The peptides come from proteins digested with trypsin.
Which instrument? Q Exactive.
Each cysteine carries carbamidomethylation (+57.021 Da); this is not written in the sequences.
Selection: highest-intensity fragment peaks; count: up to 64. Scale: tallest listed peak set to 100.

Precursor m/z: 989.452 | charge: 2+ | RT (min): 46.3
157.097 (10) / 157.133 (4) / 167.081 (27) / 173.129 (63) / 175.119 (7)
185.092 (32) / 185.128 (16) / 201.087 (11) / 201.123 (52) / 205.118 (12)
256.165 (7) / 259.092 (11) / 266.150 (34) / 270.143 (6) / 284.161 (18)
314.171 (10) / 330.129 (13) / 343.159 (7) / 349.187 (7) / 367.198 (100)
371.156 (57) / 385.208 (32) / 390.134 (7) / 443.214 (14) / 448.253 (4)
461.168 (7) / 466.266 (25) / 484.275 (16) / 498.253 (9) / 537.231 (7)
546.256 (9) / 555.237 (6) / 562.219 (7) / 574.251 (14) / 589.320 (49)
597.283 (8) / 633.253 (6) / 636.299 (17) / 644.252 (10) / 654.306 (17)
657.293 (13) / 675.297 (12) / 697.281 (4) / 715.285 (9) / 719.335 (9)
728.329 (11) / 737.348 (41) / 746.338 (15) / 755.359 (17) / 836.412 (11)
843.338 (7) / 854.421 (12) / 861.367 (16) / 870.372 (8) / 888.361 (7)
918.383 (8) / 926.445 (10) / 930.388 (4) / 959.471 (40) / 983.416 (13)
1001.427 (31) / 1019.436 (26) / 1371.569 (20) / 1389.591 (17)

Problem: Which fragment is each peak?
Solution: 205.118 = y2 +VS, 589.320 = y6, 959.471 = y10, 185.128 = b2 +LA, 314.171 = b3 +E, 443.214 = b4 +E, 574.251 = b5 +M, 675.297 = b6 +T, 746.338 = b7 +A, 861.367 = b8 +D, 918.383 = b9 +G, 1019.436 = b10 +T, 1389.591 = b14, 657.293 = b6-H2O, 728.329 = b7-H2O, 1001.427 = b10-H2O, 1371.569 = b14-H2O, 157.133 = a2, 546.256 = a5, 266.150 = int PSV-H2O, 284.161 = int PSV, 330.129 = int AEE, 343.159 = int GTPS, 371.156 = int DGTP, 385.208 = int PSVT, 390.134 = int EEM, 461.168 = int AEEM, 484.275 = int PSVTV

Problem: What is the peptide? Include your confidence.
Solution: LAEEMTADGTPSGEPSVTVS
Confidence in the match: 0.99

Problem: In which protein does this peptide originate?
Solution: 4-hydroxy-3-methylbut-2-en-1-yl diphosphate synthase (flavodoxin) (ispG, Q0RDR2), residues 365 to 384.

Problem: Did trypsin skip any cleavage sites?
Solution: Count: 0.